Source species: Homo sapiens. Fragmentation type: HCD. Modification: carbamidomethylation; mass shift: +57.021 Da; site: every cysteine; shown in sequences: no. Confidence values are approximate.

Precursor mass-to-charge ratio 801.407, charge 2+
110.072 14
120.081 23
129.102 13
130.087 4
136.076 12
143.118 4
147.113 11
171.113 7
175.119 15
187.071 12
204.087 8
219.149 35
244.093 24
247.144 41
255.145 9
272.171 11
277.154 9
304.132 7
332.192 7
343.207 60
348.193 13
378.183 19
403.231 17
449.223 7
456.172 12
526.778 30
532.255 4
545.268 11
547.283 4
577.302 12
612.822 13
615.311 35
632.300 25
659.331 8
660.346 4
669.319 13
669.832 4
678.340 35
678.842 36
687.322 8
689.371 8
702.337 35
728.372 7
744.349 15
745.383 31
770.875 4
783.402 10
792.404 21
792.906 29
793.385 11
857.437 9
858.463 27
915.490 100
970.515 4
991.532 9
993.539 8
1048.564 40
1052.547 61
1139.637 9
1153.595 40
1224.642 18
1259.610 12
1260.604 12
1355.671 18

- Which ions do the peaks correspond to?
  175.12 is y1, 272.17 is y2, 343.21 is y3, 545.27 is y5, 632.30 is y6, 745.38 is y7, 858.46 is y8, 915.49 is y9, 1052.55 is y10, 526.78 is y10++, 1153.60 is y11, 577.30 is y11++, 1224.64 is y12, 612.82 is y12++, 1355.67 is y13, 678.34 is y13++, 247.14 is b2, 378.18 is b3, 449.22 is b4, 687.32 is b6, 744.35 is b7, 857.44 is b8, 970.52 is b9, 1259.61 is b12, 255.15 is y2-NH3, 669.83 is y13-NH3++, 532.26 is b5-H2O, 669.32 is b6-H2O, 219.15 is a2, 659.33 is a6, 792.40 is precursor-H2O++, 143.12 is int GL-CO, 171.11 is int GL, 187.07 is int DA, 304.13 is int MAT, 110.07 is H immonium, 120.08 is F immonium, 678.84 is y13++ isotope, 792.91 is precursor-H2O++ isotope, 1260.60 is b12 isotope

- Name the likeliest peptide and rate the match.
  * FVMATHGLLSSDAPR: 99%

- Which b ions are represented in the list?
  b2, b3, b4, b6, b7, b8, b9 and b12.